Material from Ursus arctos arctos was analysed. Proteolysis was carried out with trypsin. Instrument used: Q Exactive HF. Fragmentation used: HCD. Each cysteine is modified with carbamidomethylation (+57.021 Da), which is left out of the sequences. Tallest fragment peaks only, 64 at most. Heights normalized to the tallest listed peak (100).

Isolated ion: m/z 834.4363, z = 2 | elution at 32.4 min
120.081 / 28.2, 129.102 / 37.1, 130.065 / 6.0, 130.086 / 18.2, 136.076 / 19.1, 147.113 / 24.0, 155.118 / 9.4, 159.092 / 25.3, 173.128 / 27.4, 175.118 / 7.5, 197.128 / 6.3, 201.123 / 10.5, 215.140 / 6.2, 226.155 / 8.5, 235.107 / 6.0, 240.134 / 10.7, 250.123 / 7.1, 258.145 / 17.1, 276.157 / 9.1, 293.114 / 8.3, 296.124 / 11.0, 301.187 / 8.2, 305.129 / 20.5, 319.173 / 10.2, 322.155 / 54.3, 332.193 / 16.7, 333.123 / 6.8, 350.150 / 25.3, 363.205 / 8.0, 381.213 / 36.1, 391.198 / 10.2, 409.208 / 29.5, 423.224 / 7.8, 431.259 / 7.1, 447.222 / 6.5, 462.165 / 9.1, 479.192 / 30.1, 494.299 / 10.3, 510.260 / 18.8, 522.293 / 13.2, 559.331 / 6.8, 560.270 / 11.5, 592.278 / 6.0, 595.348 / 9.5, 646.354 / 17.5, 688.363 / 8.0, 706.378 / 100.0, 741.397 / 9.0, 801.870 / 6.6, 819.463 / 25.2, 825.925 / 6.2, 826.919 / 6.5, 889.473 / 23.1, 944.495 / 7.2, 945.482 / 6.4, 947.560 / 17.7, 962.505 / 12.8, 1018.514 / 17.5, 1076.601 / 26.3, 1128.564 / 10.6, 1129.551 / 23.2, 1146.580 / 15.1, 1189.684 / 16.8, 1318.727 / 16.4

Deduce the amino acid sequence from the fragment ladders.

Converting the precursor at m/z 834.4363 (2+) to neutral mass gives 1666.858 Da.

y ions, from the C-terminus, starting at water plus a proton (19.018):
y1 147.113: +128.095 = K
y2 276.157: +129.044 = E
y3 423.224: +147.067 = F
y4 510.260: +87.036 = S
y6 706.378: +196.118 = maybe P + V; order not shown
y7 819.463: +113.085 = L/I
y8 947.560: +128.097 = K
y9 1076.601: +129.041 = E
y10 1189.684: +113.083 = L/I
y11 1318.727: +129.043 = E
End of the y ladder to MH+: 349.14 = maybe W + Y; order not shown

b ladder, starting at 1.007 for a proton, read from the N-terminus:
b2 350.150: +349.143 = maybe W + Y; order not shown
b3 479.192: +129.042 = E
b4 592.278: +113.086 = L/I
b 962.505: +370.227 = residues left unassigned

Together the steps give (349.143 Da)ELEKL(196.118 Da)SFEK, with each open stretch written as its mass. I and L are not distinguished.

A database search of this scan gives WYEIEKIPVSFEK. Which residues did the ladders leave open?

349.143 Da is WY, whose residues add up to 349.143.
196.118 Da is PV, whose residues add up to 196.121.
Total: 1666.861 Da calculated, 1666.858 Da from the precursor.

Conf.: 99%
Annotated peaks:
y1	147.113
y2	276.157
y3	423.224
y4	510.260
y6	706.378
y7	819.463
y8	947.560
y9	1076.601
y10	1189.684
y10^2	595.348
y11	1318.727
y12^2	741.397
b2	350.150
b3	479.192
b4	592.278
b7	962.505
y1-H2O	129.102
y1-NH3	130.086
y2-H2O	258.145
y6-H2O	688.363
b7-H2O	944.495
b7-NH3	945.482
a2	322.155
prec-NH3^2	825.925
PV internal	197.128
SF internal	235.107
YE internal	293.114
PVSFE internal	560.270
imm F	120.081
imm Y	136.076
imm W	159.092